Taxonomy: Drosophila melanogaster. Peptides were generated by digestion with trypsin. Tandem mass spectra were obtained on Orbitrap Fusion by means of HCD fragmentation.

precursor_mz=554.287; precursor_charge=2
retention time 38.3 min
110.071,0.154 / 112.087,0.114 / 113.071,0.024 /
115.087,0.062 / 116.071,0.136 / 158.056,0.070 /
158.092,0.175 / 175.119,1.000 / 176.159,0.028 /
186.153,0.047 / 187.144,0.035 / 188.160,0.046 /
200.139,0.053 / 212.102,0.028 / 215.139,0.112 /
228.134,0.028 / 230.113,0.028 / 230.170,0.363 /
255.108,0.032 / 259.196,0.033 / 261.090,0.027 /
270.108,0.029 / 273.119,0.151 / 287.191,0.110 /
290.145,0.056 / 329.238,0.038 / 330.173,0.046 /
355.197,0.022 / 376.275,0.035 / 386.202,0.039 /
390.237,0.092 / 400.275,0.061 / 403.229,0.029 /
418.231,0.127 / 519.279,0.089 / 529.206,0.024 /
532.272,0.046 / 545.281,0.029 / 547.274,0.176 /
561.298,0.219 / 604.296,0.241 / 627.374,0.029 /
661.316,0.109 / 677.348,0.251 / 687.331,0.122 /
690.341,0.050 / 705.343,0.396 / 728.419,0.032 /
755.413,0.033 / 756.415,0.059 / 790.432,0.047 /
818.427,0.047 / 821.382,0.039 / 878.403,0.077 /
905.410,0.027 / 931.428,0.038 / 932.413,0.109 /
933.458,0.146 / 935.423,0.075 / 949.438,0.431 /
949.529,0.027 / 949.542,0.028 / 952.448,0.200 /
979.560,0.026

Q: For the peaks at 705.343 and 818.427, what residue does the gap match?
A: The difference is 113.084, which corresponds to leucine or isoleucine (L/I), residue mass 113.084.

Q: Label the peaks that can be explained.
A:
  175.119 y1
  290.145 y2
  403.229 y3
  561.298 y5
  690.341 y6
  821.382 y7
  287.191 b1
  418.231 b2
  547.274 b3
  604.296 b4
  705.343 b5
  818.427 b6
  933.458 b7
  158.092 y1-NH3
  273.119 y2-NH3
  386.202 y3-NH3
  687.331 b5-H2O
  259.196 a1
  390.237 a2
  519.279 a3
  677.348 a5
  790.432 a6
  545.281 p-H2O^2+
  187.144 TI-CO internal
  215.139 TI internal
  261.090 ME internal
  112.087 imm. R-NH3
  230.170 intact tag

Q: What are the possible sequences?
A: (+229.16)-GMEGTIDR
Chance of being right: 99%

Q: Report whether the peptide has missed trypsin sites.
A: It has none.

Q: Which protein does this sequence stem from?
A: Titin (sls, Q9I7U4), residues 3508 to 3515; the same sequence is also encoded elsewhere (other genes: 1).

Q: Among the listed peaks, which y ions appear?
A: y1, y2, y3, y5, y6 and y7.